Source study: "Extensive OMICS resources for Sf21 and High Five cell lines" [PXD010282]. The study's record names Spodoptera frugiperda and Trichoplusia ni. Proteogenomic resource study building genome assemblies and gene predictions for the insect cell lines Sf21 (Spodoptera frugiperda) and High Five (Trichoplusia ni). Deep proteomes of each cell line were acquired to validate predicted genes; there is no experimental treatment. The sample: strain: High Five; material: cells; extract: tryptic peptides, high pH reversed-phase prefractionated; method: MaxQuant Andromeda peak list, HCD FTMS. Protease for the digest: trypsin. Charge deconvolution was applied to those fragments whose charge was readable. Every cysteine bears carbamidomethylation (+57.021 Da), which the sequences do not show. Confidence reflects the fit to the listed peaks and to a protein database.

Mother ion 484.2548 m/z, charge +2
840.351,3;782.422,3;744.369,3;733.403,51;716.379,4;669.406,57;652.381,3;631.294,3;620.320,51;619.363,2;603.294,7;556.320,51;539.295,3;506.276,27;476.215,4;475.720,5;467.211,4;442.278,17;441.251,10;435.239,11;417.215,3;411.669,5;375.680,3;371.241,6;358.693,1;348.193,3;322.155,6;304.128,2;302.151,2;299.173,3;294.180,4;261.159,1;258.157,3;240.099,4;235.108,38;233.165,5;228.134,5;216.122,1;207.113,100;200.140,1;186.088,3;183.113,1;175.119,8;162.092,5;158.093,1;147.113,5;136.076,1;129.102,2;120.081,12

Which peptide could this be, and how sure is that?
SFLNAIM(ox)R
Confidence: firm

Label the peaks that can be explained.
207.113: a2; 669.406: y6-CH4SO; 556.320: y5-CH4SO; 733.403: y6; 620.320: y5; 235.108: b2; 506.276: y4; 442.278: y4-CH4SO; 120.081: F immonium; 435.239: y3; 175.119: y1; 603.294: y5-NH3; 371.241: y3-CH4SO; 322.155: y2; 228.134: internal-LN; 233.165: internal-FL-CO; 716.379: y6-NH3; 299.173: internal-LNA; 186.088: internal-NA; 348.193: b3; 258.157: y2-CH4SO; 302.151: y5-NH3++; 261.159: internal-FL; 358.693: y6-NH3++; 158.093: y1-NH3; 200.140: internal-LN-CO